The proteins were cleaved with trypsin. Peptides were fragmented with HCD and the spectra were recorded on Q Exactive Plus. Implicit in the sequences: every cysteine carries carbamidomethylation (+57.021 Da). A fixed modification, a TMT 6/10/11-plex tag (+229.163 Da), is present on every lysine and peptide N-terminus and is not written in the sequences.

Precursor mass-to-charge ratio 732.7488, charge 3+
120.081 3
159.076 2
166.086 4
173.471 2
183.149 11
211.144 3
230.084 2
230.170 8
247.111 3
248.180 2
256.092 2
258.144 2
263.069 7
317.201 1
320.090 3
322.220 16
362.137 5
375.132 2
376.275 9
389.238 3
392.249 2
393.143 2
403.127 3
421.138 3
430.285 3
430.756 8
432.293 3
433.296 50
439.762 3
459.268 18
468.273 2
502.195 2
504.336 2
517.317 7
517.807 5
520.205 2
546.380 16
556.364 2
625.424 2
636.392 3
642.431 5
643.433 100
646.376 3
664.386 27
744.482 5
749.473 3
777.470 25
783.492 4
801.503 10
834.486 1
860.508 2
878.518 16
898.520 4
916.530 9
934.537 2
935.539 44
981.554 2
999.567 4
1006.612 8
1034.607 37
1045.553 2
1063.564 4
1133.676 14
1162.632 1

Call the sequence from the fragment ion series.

The neutral mass is 2195.225 Da for the 3+ precursor at m/z 732.7488.

y-ion series, C-terminus onward, starting at 19.018 (water plus a proton):
y1 376.275: +357.257 = K(+229.16)
y2 433.296: +57.021 = G
y3 546.380: +113.084 = L/I
y4 643.433: +97.053 = P
y5 744.482: +101.049 = T
y6 801.503: +57.021 = G
y7 916.530: +115.027 = D
y8 1063.564: +147.034 = M(+15.99)
y9 1162.632: +99.068 = V
Delta mass, final y ion to intact peptide (MH+): 1033.60 = an open gap

b ions: N-terminus first, starting mass one proton (1.007):
b1 317.201: +316.194 = S with the terminal +229.16
b2 430.285: +113.084 = L/I
b3 517.317: +87.032 = S
b4 664.386: +147.069 = F
b5 777.470: +113.084 = L/I
b6 878.518: +101.048 = T
b7 935.539: +57.021 = G
b8 1034.607: +99.068 = V
b9 1133.676: +99.069 = V

matched_peptide = SLSFITGVVM[+15.9949]DGTPIGK; calculated_mass = 2195.228 Da. These steps cannot tell L from I.

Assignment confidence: 0.99
Annotated peaks: 376.275 [y1], 433.296 [y2], 546.380 [y3], 643.433 [y4], 322.220 [y4++], 744.482 [y5], 801.503 [y6], 916.530 [y7], 1063.564 [y8], 1162.632 [y9], 317.201 [b1], 430.285 [b2], 517.317 [b3], 664.386 [b4], 777.470 [b5], 878.518 [b6], 935.539 [b7], 1034.607 [b8], 1133.676 [b9], 625.424 [y4-H2O], 783.492 [y6-H2O], 392.249 [y6-H2O++], 898.520 [y7-H2O], 999.567 [y8-CH4SO], 1045.553 [y8-H2O], 646.376 [b4-H2O], 860.508 [b6-H2O], 636.392 [a4], 749.473 [a5], 1006.612 [a8], 159.076 [internal TG], 183.149 [internal PI-CO], 211.144 [internal PI], 247.111 [internal VM[+15.9949]], 258.144 [internal TGV], 263.069 [internal M[+15.9949]D], 320.090 [internal M[+15.9949]DG], 362.137 [internal VM[+15.9949]D], 421.138 [internal M[+15.9949]DGT], 120.081 [immonium F], 230.170 [tag ion]